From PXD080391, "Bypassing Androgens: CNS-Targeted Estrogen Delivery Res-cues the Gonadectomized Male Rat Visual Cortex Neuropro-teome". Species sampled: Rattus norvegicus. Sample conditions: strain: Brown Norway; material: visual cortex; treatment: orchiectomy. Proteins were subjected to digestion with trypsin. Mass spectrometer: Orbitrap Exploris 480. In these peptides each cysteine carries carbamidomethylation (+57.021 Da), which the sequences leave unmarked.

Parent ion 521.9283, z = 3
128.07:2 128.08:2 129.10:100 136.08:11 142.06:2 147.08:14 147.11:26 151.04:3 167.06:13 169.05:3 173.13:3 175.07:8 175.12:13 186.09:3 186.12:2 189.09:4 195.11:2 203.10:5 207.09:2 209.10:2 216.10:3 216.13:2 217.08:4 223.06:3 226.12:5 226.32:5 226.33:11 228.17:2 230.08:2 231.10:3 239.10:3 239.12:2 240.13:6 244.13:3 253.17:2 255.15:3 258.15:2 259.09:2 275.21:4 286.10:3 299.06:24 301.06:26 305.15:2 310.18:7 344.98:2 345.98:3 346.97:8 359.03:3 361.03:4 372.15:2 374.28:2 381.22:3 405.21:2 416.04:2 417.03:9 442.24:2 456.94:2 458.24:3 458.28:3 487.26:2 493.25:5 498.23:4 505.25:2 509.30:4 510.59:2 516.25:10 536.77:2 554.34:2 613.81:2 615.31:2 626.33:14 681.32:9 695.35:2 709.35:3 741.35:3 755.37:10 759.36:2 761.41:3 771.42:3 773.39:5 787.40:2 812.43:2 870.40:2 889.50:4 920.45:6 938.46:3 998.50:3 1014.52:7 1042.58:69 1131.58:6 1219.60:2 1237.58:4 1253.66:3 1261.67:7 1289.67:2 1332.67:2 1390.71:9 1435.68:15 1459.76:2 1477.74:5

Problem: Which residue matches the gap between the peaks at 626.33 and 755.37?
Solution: A difference of 129.04 is observed; it matches glutamate (E), residue mass 129.04.

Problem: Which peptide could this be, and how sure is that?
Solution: KPREDEKDGQAYK
Chance of being right: 0.99

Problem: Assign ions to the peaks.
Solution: 129.10 y1-H2O | 136.08 imm. Y | 147.08 y2-NH3²⁺ | 147.11 y1 | 305.15 b5-NH3²⁺ | 310.18 y2 | 372.15 int(DGQA) | 381.22 y3 | 405.21 y7²⁺ | 442.24 b7²⁺ | 516.25 prec-NH3³⁺ | 626.33 b5 | 681.32 y6 | 709.35 b12²⁺ | 755.37 b6 | 920.45 y8-H2O | 938.46 y8 | 998.50 b8 | 1237.58 b11-NH3 | 1435.68 y12